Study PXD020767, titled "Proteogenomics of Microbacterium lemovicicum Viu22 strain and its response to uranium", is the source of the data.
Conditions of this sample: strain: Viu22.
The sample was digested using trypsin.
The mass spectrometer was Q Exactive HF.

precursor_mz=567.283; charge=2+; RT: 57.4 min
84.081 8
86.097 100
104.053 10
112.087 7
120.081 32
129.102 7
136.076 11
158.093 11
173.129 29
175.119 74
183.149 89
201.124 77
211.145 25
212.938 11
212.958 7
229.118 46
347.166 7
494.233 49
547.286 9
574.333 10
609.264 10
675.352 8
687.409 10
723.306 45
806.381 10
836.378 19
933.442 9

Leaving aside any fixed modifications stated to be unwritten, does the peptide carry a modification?
None.

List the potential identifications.
LSPLNDGFDR
How sure: 99%

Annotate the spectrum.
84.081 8 none
86.097 100 imm L/I
104.053 10 none
112.087 7 imm R-NH3
120.081 32 imm F
129.102 7 none
136.076 11 none
158.093 11 y1-NH3
173.129 29 a2
175.119 74 y1
183.149 89 internal PL-CO
201.124 77 b2
211.145 25 internal PL
212.938 11 none
212.958 7 none
229.118 46 none
347.166 7 none
494.233 49 y4
547.286 9 none
574.333 10 none
609.264 10 y5
675.352 8 none
687.409 10 none
723.306 45 y6
806.381 10 none
836.378 19 y7
933.442 9 y8